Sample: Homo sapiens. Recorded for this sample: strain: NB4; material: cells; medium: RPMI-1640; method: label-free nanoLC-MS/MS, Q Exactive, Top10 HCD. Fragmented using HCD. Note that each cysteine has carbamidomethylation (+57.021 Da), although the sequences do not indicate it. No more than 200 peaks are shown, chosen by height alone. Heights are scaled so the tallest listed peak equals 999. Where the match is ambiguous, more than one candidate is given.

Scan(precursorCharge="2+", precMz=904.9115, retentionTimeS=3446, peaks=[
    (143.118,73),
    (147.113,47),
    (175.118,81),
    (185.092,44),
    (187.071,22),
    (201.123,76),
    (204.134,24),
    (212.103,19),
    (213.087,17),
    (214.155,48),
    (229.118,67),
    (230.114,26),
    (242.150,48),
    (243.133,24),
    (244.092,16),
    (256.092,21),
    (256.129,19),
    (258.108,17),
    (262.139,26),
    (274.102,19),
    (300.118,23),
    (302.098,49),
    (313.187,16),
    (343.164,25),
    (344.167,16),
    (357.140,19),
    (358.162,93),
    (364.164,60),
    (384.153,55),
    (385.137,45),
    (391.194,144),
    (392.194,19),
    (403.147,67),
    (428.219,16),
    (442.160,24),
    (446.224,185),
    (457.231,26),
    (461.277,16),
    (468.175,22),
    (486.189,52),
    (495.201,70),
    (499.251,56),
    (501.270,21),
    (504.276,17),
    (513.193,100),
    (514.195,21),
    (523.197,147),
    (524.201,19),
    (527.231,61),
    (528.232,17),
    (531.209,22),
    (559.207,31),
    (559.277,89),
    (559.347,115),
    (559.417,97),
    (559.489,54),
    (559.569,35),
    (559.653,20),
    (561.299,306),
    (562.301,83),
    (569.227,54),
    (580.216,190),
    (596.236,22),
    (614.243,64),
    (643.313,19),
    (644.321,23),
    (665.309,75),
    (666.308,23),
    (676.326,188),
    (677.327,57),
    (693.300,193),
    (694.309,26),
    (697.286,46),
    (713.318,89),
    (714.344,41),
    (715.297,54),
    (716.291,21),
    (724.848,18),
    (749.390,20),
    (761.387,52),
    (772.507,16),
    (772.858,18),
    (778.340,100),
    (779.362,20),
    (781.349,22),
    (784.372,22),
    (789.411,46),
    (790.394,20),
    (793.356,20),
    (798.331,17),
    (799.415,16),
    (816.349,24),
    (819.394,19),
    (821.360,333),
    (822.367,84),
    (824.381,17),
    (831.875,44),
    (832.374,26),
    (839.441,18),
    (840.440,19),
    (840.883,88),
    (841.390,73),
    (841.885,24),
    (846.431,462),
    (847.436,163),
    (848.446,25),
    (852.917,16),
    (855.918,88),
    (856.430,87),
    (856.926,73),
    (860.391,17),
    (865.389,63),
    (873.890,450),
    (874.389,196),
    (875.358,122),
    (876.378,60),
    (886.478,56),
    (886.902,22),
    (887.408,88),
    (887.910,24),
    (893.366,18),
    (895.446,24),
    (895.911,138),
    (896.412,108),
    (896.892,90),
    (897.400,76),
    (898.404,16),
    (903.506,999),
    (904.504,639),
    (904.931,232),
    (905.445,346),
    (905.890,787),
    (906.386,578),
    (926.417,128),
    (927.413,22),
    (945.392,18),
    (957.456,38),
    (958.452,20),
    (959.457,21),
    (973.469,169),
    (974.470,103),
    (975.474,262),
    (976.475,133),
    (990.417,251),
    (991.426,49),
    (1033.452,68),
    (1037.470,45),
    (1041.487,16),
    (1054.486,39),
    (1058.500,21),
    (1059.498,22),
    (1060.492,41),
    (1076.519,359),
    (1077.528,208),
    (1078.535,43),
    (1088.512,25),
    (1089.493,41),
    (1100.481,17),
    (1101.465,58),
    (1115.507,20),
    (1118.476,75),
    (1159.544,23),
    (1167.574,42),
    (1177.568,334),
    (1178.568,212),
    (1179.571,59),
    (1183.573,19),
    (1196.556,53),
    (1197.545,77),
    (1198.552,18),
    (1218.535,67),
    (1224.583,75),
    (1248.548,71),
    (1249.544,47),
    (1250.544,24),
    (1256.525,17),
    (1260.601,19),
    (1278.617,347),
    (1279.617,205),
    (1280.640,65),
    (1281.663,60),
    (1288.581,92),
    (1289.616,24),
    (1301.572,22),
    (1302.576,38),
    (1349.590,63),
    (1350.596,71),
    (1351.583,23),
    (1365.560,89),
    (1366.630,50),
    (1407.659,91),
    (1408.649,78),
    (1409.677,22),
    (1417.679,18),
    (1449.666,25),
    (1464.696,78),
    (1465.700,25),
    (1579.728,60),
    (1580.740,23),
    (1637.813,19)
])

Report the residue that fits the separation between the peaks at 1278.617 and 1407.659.
Subtraction gives 129.042, which matches the residue mass of glutamate (E) (129.043).

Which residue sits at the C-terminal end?
Arginine (R).

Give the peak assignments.
175.118 y1, 212.103 b3-H2O, 230.114 b3, 256.092 int. GTD-H2O, 274.102 int. GTD, 302.098 int. DGE, 343.164 int. GLDG, 384.153 b5-H2O, 391.194 y3, 392.194 y3 iso1, 403.147 int. TDGE, 504.276 y4, 513.193 b6-H2O, 514.195 b6-H2O iso1, 531.209 b6, 561.299 y5, 562.301 y5 iso1, 614.243 b7-H2O, 676.326 y6, 677.327 y6 iso1, 781.349 y15-H2O^2, 789.411 y7, 831.875 y16-H2O^2, 832.374 y16-H2O^2 iso1, 840.883 y16^2, 841.390 y16^2 iso1, 841.885 y16^2 iso2, 846.431 y8, 847.436 y8 iso1, 848.446 y8 iso2, 860.391 y17-H2O^2, 895.911 precursor-H2O^2, 896.412 precursor-H2O^2 iso1, 957.456 y9-H2O, 958.452 y9-H2O iso1, 959.457 y9-H2O iso2, 975.474 y9, 976.475 y9 iso1, 1059.498 y10-NH3, 1076.519 y10, 1077.528 y10 iso1, 1078.535 y10 iso2, 1177.568 y11, 1178.568 y11 iso1, 1179.571 y11 iso2, 1260.601 y12-H2O, 1278.617 y12, 1279.617 y12 iso1, 1407.659 y13

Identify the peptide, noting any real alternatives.
AGTDGETTTQ[+0.9840]GLDGLSER [99%]

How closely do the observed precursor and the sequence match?
The computed m/z is 904.9109; the error is therefore +0.7 ppm.

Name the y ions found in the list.
y1, y3, y4, y5, y6, y7, y8, y9, y10, y11, y12, y13 and y16.